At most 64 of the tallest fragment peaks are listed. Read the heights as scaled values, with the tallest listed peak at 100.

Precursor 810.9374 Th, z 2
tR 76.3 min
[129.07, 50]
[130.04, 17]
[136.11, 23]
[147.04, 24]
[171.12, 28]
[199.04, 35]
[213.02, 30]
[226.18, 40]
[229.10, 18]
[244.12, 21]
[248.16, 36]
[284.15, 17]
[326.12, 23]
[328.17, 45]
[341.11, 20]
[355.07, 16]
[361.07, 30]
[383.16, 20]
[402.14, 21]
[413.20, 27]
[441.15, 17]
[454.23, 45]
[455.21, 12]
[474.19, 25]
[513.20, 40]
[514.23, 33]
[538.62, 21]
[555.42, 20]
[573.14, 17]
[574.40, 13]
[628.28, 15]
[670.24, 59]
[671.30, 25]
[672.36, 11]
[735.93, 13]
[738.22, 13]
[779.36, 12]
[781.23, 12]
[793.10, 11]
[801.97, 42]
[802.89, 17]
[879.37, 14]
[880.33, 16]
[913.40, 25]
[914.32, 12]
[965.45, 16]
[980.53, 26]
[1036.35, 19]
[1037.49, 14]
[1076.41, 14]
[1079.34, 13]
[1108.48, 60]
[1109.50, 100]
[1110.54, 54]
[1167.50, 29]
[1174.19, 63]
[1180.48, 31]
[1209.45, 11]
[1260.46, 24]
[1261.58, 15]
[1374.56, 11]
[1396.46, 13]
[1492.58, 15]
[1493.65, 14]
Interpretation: KPDIMADAAYAILTK (0.99)
PTMs: none | Formula: C73H121N17O22S | Calculated mass: 1619.8593 Da | Mass error: +0.6 ppm | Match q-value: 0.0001 | Protein: Hydroxysteroid dehydrogenase-like protein 2 (hsdl2, Q6PAY8) | Residues: 220-234 | Protein's organism: Xenopus laevis | Measured neutral mass: 1619.860 Da | Order not shown by the fragments: D7-A8
Peak annotations:
- y1-H2O, 129.07
- imm. Y, 136.11
- y1, 147.04
- b2, 226.18
- y2, 248.16
- b3, 341.11
- y3, 361.07
- b4, 454.23
- b4 M+1, 455.21
- y4, 474.19
- b11^2+, 574.40
- a6, 628.28
- y7, 779.36
- precursor-H2O^2+, 801.97
- b9, 913.40
- b9 M+1, 914.32
- y9, 965.45
- y10, 1036.35
- y10 M+1, 1037.49
- b10, 1076.41
- y11, 1167.50
- b12, 1260.46
- b12 M+1, 1261.58
- y14, 1492.58
- y14 M+1, 1493.65

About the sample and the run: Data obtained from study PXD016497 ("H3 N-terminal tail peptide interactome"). The sample under study is from Xenopus laevis. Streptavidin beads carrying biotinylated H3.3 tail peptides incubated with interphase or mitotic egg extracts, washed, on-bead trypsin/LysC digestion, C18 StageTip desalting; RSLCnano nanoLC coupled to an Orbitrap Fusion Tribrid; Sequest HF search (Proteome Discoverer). Recorded for this sample: material: egg extract; extract: biotinylated H3.3 N-terminal tail peptide pull-down, streptavidin beads. The proteins had been digested by trypsin. Note that fragmentation was by HCD. Expect fragment mass errors of up to 0.5 m/z.